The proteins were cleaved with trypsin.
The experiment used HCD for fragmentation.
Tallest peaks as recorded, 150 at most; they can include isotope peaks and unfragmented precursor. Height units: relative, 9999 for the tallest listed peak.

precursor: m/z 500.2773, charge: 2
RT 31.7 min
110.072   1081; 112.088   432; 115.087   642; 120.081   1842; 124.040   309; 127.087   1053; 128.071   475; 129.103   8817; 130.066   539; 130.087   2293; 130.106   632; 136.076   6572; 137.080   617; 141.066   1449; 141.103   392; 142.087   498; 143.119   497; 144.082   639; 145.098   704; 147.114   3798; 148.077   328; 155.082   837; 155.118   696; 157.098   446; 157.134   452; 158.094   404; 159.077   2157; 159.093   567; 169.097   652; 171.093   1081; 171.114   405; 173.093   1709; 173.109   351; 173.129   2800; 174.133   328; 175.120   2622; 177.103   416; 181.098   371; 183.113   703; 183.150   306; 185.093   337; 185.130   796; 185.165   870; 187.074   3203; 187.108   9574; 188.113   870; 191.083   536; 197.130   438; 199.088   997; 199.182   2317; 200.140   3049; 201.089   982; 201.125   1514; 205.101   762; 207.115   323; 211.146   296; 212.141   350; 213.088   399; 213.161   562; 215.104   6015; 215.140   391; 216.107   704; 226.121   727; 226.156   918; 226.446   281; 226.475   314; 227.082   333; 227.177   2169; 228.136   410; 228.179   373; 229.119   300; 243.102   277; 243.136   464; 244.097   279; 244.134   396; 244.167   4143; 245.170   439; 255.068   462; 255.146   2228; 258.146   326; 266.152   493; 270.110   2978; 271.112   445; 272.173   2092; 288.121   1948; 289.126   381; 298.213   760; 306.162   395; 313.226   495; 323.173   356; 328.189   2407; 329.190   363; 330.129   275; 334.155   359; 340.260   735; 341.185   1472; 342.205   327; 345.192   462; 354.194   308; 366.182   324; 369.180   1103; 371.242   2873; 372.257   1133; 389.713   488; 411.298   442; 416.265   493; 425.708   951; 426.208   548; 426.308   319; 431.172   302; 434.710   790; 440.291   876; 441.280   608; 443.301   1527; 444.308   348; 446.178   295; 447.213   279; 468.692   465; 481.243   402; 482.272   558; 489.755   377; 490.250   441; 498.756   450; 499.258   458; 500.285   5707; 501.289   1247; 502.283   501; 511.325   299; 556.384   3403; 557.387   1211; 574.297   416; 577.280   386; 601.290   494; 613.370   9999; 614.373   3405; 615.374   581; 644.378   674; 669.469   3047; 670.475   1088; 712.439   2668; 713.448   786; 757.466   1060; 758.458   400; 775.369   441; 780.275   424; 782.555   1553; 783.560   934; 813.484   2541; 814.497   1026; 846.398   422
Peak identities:
y1 +R	175.120
y2 +P	272.173
y3 +V	371.242
y5 +LE	613.370
y6 +V	712.439
y7 +T	813.484
b2 +GE	187.074
b3 +T	288.121
y1-NH3	158.094
y2-NH3	255.146
y4-H2O	482.272
b3-H2O	270.110
b4-H2O	369.180
a2	159.077
int(VLE)	342.205
imm(R-NH3)	112.088
b3-H2O M+1	271.112
b3 M+1	289.126
y5 M+1	614.373
y5 M+2	615.374
y6 M+1	713.448
Suggested sequence: GETVLEVPR
Confidence in the match: very strong, 99%
Molecular formula: C43H74N12O15 | Theoretical neutral mass: 998.5397 Da | Precursor error: +0.4 ppm | Cleavages seen: 6 of 8 | Neutral mass: 998.540 Da
Another precursor seems to contribute: DVLLLAKPK [z=2] - y1 147.114, b2 215.104, y2 244.167, b3 328.189, y4 443.301, y5 556.384, y6 669.469, y7 782.555